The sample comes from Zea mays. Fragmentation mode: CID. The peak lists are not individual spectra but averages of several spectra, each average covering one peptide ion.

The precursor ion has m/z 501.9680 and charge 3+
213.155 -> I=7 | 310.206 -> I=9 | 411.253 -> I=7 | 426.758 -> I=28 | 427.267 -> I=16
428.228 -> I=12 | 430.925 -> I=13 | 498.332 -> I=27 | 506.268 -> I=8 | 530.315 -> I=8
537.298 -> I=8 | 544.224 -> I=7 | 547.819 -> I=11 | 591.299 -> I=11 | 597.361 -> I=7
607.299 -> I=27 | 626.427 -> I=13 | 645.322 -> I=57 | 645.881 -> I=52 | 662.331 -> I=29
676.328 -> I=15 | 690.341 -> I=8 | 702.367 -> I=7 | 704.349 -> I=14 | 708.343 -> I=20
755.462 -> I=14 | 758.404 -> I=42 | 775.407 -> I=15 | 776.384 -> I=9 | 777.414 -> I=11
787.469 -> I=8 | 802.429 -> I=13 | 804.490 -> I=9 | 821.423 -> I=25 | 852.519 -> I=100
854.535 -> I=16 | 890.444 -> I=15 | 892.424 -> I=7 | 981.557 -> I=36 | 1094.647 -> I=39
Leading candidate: NVPVIEPEKPIIR [0.99]
Modified residues: none
Elemental formula: C69H118N18O19
Calculated monoisotopic mass: 1502.8821 Da
Backbone bonds with an ion: 8 of 12
Residues the ladder does not order: N1-V2, P10-R13
Fragment ions:
int VI 213.155
int PVI 310.206
y7 2+ 426.758
y7 2+ iso1 427.267
y11 3+ 430.925
y4 498.332
y9 2+ 547.819
y10 2+ 597.361
y5 626.427
y11 2+ 645.881
y6 755.462
y7 852.519
y8 981.557
y9 1094.647